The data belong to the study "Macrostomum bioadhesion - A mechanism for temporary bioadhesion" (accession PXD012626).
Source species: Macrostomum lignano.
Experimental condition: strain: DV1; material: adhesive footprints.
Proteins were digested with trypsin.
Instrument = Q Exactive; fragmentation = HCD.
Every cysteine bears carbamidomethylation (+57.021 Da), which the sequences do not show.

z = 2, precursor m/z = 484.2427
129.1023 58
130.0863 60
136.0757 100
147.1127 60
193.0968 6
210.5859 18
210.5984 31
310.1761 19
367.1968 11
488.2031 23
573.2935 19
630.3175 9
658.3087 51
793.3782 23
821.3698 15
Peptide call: RCGNLGYK
Match confidence: 98%
Next best: nothing close
Formula: C40H66N14O12S
Calculated monoisotopic mass: 966.4705 Da
Precursor error: +0.3 ppm
Intensity explained: 85%
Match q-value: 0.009
Neutral mass: 966.471 Da
Ions assigned:
| m/z | ion |
|---|---|
| 147.11 | y1 +K |
| 310.18 | y2 +Y |
| 367.20 | y3 +G |
| 488.20 | b4 |
| 658.31 | b6 +LG |
| 821.37 | b7 +Y |
| 129.10 | y1-H2O |
| 130.09 | y1-NH3 |
| 630.32 | a6 |
| 793.38 | a7 |
| 136.08 | Imm-Y |